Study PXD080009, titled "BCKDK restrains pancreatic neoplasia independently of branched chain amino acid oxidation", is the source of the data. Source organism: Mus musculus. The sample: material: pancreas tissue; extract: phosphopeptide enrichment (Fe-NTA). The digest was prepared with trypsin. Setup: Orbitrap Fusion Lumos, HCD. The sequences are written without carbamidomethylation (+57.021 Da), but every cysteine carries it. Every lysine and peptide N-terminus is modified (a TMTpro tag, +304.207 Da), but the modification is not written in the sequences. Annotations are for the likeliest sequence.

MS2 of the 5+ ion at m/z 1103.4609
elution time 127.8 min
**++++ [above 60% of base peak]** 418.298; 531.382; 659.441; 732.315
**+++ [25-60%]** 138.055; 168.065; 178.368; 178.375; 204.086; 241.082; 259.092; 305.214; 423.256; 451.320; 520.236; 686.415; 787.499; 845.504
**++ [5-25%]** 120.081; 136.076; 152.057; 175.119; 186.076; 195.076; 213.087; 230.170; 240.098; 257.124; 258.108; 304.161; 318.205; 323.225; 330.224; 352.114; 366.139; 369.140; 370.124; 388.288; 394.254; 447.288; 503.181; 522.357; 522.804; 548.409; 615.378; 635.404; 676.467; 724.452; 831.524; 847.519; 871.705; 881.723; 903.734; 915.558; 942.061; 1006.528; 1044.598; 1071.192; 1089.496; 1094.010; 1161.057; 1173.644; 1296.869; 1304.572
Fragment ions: {"Imm-F": 120.08, "y1": 175.12, "y2": 304.16, "intact tag": 305.21, "b1": 418.30, "y4": 520.24, "b2": 531.38, "b3": 659.44, "y6": 732.32, "b4": 787.50, "b5": 915.56, "b6": 1044.60, "b7": 1173.64, "y11": 1304.57}
Proposed sequence: LLQQQEEEEACFEEEEDS[Phospho]DEEDQRS[Phospho]DKDSEAWVPDSEER (80%); LLQQQEEEEACFEEEEDS[Phospho]DEEDQRSDKDS[Phospho]EAWVPDSEER (5%)